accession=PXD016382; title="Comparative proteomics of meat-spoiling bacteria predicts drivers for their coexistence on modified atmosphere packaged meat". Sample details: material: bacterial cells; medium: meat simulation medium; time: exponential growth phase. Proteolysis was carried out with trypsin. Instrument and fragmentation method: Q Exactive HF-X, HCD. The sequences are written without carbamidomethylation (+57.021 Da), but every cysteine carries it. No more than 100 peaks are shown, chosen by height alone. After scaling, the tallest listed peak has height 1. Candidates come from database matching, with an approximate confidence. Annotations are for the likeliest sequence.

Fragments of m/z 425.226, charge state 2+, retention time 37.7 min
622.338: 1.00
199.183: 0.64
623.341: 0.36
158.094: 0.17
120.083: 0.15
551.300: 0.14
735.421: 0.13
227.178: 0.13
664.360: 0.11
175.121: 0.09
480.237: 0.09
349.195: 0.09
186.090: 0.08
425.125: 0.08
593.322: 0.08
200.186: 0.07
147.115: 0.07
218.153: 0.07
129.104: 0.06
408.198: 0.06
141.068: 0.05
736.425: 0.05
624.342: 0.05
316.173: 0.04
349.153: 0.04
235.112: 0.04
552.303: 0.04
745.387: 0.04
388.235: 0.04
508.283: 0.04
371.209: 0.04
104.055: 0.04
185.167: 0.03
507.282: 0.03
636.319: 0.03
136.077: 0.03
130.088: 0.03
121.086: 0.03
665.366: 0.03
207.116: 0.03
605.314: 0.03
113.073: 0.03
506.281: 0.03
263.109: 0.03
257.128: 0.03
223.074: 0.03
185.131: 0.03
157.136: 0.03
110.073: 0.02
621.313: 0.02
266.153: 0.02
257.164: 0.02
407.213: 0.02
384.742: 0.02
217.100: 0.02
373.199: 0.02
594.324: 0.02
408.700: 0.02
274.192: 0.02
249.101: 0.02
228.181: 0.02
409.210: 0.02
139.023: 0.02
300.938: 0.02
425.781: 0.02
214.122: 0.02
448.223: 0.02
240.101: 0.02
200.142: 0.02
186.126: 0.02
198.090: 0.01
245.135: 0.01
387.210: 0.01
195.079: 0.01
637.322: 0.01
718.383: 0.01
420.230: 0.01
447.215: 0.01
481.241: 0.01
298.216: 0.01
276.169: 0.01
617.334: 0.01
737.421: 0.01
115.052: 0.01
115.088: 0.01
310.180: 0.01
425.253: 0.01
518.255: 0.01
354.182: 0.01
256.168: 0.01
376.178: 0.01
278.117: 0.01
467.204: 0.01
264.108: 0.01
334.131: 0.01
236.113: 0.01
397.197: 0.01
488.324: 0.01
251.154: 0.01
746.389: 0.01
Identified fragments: 104.055: Imm-M, 129.104: y1-18, 130.088: y1-17, 147.115: y1, 158.094: a2, 186.090: b2, 200.142: y2-18, 218.153: y2, 240.101: b3-17, 257.128: b3, 349.195: y3, 480.237: y4, 481.241: y4 isotope, 593.322: y5, 594.324: y5 isotope, 664.360: y6, 665.366: y6 isotope
Peptide call: NAALMMAK
ID confidence: 99%
Mods: none | Molecular formula: C35H64N10O10S2 | Calculated mass: 848.4248 Da | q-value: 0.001 | Neutral mass: 848.437 Da | Peptide ends: one end was not made by the enzyme | Residues whose order the peaks leave open: N1-A2